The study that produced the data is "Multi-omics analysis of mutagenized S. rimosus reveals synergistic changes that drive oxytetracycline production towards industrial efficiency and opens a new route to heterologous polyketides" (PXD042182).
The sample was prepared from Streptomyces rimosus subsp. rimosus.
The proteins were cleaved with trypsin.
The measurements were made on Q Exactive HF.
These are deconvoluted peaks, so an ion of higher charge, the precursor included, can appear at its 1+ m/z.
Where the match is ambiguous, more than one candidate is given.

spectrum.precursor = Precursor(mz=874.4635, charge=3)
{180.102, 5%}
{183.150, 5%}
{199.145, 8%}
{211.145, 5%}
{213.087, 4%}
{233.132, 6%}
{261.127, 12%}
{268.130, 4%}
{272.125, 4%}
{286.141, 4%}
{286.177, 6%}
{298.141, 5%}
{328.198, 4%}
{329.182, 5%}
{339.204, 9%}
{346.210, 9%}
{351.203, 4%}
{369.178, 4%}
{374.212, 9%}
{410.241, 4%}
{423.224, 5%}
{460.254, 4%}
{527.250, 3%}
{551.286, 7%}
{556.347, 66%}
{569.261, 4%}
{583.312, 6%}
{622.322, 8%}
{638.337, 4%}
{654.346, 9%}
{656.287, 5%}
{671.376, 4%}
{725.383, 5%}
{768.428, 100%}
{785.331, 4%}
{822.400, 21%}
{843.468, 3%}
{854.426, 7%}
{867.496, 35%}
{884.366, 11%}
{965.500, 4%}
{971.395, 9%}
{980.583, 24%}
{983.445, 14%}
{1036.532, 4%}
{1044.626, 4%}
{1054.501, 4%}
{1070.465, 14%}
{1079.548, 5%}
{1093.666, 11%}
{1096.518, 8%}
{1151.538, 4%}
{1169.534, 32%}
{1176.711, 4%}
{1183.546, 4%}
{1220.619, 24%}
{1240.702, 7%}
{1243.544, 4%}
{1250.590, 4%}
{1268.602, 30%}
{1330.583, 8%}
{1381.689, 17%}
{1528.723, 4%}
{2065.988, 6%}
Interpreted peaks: internal PI-CO = 183.150; b(2) = 199.145; internal PI = 211.145; internal PD = 213.087; internal IM(ox)-CO = 233.132; internal IM(ox) = 261.127; internal AEA = 272.125; internal ADV = 286.141; b(3) = 286.177; internal PAE = 298.141; y(3)-H2O = 328.198; y(3)-NH3 = 329.182; internal PIQ = 339.204; y(3) = 346.210; internal PAEA = 369.178; internal IM(ox)I = 374.212; internal PIQA = 410.241; internal PDPI = 423.224; internal PDPIQ = 551.286; y(5) = 556.347; internal PAEAAE = 569.261; b(6) = 583.312; internal PDPIQA = 622.322; b(7) = 654.346; y(6) = 671.376; b(8) = 725.383; y(7) = 768.428; b(9) = 854.426; y(8) = 867.496; y(9) = 980.583; b(11) = 1054.501; y(10) = 1093.666; b(12) = 1169.534; y(11) = 1240.702; b(13)-H2O = 1250.590; b(13) = 1268.602; b(14) = 1381.689; b(15) = 1528.723
Top candidate: VVSPAEAAEEADVIM(ox)ILVPDPIQAK
Est. probability: 0.99
PTMs: oxidation on M15 | Elemental formula: C116H193N27O39S | Monoisotopic mass: 2620.3670 Da | Share of listed intensity explained: 73% | Cleavages seen: 17 of 24 | Taxon: Streptomyces rimosus | Measured neutral mass: 2620.369 Da | Residues the ladder does not order: P4-E6, E10-A11, P21-I22, Q23-K25